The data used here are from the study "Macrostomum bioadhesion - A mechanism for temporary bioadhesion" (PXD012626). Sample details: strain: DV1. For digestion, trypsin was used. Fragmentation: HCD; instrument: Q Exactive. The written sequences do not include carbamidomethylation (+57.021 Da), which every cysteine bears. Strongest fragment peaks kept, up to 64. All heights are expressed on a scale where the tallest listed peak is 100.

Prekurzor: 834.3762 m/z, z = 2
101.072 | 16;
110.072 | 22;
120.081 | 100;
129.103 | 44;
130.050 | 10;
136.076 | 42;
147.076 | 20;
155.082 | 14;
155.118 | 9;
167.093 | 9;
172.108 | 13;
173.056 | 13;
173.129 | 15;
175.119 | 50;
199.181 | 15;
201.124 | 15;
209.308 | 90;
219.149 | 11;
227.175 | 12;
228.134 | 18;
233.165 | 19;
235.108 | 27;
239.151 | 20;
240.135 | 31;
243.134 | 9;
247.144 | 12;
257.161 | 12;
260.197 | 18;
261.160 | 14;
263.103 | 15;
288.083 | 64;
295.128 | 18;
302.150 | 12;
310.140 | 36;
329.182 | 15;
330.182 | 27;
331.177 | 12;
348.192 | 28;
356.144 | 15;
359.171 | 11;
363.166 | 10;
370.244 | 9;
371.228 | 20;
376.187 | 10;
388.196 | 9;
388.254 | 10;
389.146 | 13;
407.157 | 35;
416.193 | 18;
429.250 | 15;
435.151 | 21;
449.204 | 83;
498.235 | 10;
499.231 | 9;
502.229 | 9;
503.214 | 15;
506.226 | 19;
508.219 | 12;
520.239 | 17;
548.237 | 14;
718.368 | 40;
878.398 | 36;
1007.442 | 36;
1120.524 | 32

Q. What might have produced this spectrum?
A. GDDFLLECPCTGKR
Probability correct: 99%

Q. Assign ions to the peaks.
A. 175.119 is y1 | 718.368 is y6 | 878.398 is y7 | 1007.442 is y8 | 1120.524 is y9 | 173.056 is b2 | 288.083 is b3 | 435.151 is b4 | 548.237 is b5 | 407.157 is a4 | 520.239 is a5 | 376.187 is int(DFL) | 120.081 is imm(F)